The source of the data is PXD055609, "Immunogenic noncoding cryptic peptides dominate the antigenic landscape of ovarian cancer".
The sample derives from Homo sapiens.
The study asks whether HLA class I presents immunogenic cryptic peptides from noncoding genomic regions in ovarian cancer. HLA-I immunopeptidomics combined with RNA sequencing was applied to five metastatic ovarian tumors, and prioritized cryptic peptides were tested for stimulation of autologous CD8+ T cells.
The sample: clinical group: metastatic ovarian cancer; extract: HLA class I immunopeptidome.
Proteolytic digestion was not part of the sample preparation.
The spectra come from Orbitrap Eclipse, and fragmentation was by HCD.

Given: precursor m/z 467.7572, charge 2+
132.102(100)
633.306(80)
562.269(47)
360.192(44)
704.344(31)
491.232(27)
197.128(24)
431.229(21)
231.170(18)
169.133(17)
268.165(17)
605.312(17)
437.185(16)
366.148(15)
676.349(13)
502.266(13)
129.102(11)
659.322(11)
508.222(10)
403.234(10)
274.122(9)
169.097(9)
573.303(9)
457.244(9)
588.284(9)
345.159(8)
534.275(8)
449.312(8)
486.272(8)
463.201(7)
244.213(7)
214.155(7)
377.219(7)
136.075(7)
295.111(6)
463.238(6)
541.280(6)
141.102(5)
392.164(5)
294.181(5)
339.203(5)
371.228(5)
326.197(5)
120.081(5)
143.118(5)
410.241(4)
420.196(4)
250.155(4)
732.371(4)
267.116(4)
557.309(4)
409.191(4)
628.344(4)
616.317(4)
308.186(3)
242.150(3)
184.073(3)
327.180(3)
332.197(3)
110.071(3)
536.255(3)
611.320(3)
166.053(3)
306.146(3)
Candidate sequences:
1. APVYMAAVL, probability 75%
2. APVYMAAVI, probability 25%
Observed mass: 933.500 Da
Fragment matches under the best match: y(1)+ 132.102 | Imm-Y 136.075 | a(2)+ 141.102 | b(2)+ 169.097 | internal-PV-CO 169.133 | internal-PV 197.128 | y(2)+ 231.170 | internal-AAV 242.150 | b(3)-H2O+ 250.155 | internal-YM-CO 267.116 | b(3)+ 268.165 | internal-MAA 274.122 | internal-YM 295.111 | internal-PVY 360.192 | internal-YMA 366.148 | a(4)+ 403.234 | b(4)+ 431.229 | internal-YMAA 437.185 | internal-PVYM 491.232 | a(5)+ 534.275 | b(5)+ 562.269 | a(6)+ 605.312 | b(6)+ 633.306 | a(7)+ 676.349 | b(7)+ 704.344